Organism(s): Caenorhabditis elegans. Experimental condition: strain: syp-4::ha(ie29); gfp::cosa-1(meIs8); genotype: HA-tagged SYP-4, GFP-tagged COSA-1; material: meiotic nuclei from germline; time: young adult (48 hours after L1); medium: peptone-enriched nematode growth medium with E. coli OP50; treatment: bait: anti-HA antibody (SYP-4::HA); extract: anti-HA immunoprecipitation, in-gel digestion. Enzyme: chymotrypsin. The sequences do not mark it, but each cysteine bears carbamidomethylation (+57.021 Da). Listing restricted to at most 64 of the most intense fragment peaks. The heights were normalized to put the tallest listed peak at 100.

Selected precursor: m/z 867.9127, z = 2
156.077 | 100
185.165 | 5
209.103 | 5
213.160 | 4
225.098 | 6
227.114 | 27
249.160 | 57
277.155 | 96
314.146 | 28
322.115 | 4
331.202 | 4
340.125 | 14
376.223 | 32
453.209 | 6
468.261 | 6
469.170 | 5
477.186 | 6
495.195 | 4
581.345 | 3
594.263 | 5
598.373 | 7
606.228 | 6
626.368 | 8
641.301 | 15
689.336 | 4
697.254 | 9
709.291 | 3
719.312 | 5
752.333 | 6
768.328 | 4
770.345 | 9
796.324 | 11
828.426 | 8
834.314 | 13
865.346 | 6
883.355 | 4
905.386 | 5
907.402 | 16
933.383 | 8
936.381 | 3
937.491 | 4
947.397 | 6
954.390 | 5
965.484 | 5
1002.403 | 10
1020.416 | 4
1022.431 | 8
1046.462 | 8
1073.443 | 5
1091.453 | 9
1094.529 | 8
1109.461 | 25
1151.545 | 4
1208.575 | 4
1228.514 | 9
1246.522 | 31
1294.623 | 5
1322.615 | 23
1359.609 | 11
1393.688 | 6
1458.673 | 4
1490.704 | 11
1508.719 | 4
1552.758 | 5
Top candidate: YLVIHSDHEGGNVSAH - 99%
Modified residues: none
Formula: C75H111N23O25
Monoisotopic mass: 1733.8121 Da
Precursor mass error: -0.7 ppm
Bond coverage: 14 of 15
Protein match: Probable citrate synthase, mitochondrial (cts-1, P34575)
Cleavage: one end was not made by the enzyme
Residues whose order the peaks leave open: Y1-L2
What each peak is:
156.077 | 100 y1+
185.165 | 5 internal-LV-CO
209.103 | 5 y2-H2O+
213.160 | 4 internal-LV
225.098 | 6 internal-HS
227.114 | 27 y2+
249.160 | 57 a2+
277.155 | 96 b2+
314.146 | 28 y3+
322.115 | 4 internal-HSD-H2O
331.202 | 4 unassigned
340.125 | 14 internal-HSD
376.223 | 32 b3+
453.209 | 6 internal-IHSD
468.261 | 6 unassigned
469.170 | 5 internal-SDHE
477.186 | 6 internal-HSDH
495.195 | 4 unassigned
581.345 | 3 unassigned
594.263 | 5 unassigned
598.373 | 7 a5+
606.228 | 6 unassigned
626.368 | 8 b5+
641.301 | 15 y7+
689.336 | 4 unassigned
697.254 | 9 unassigned
709.291 | 3 unassigned
719.312 | 5 unassigned
752.333 | 6 y8-H2O+
768.328 | 4 unassigned
770.345 | 9 y8+
796.324 | 11 unassigned
828.426 | 8 b7+
834.314 | 13 unassigned
865.346 | 6 unassigned
883.355 | 4 unassigned
905.386 | 5 unassigned
907.402 | 16 y9+
933.383 | 8 unassigned
936.381 | 3 unassigned
937.491 | 4 a8+
947.397 | 6 unassigned
954.390 | 5 unassigned
965.484 | 5 b8+
1002.403 | 10 unassigned
1020.416 | 4 unassigned
1022.431 | 8 y10+
1046.462 | 8 unassigned
1073.443 | 5 unassigned
1091.453 | 9 y11-H2O+
1094.529 | 8 b9+
1109.461 | 25 y11+
1151.545 | 4 b10+
1208.575 | 4 b11+
1228.514 | 9 y12-H2O+
1246.522 | 31 y12+
1294.623 | 5 a12+
1322.615 | 23 b12+
1359.609 | 11 y13+
1393.688 | 6 unassigned
1458.673 | 4 y14+
1490.704 | 11 b14-H2O+
1508.719 | 4 b14+
1552.758 | 5 unassigned